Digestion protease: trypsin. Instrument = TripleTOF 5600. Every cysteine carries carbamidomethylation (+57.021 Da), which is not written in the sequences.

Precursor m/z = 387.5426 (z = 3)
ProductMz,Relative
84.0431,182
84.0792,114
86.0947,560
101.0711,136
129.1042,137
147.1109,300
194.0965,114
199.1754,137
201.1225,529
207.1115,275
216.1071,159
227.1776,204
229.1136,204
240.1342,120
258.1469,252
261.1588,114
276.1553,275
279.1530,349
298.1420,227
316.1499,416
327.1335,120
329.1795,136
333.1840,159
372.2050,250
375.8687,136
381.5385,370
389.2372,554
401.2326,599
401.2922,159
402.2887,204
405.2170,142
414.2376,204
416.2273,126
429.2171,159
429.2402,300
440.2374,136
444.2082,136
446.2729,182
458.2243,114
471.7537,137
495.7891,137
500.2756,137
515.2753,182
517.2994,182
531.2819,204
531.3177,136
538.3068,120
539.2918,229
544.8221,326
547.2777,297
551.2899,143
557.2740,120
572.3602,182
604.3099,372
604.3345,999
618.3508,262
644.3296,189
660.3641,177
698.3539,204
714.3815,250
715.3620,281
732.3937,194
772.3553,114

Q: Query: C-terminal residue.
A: Residue: lysine (K).

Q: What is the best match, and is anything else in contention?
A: ISDIQSQLEK
Conf.: high

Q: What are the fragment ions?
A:
ion	m/z
imm. E-H2O	84.0431
imm. L/I	86.0947
imm. Q	101.0711
y1	147.1109
b2	201.1225
y2-H2O	258.1469
y2	276.1553
b3-H2O	298.1420
b3	316.1499
internal-IQS	329.1795
parent-H2O^3+	381.5385
y3	389.2372
y7-H2O^2+	414.2376
b4	429.2402
internal-SDIQ	444.2082
internal-SQLE	458.2243
y8-H2O^2+	471.7537
y4-NH3	500.2756
y4	517.2994
b5-H2O	539.2918
y5	604.3345
b6	644.3296
y6-H2O	714.3815
y6-NH3	715.3620
y6	732.3937

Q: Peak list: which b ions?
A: b2, b3, b4 and b6.

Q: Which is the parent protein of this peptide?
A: ATP-dependent RNA helicase DDX18 (DDX18, Q9NVP1), residues 558 to 567.

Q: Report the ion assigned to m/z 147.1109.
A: That peak, m/z 147.1109, is y1: the last residue (K), charge 1+.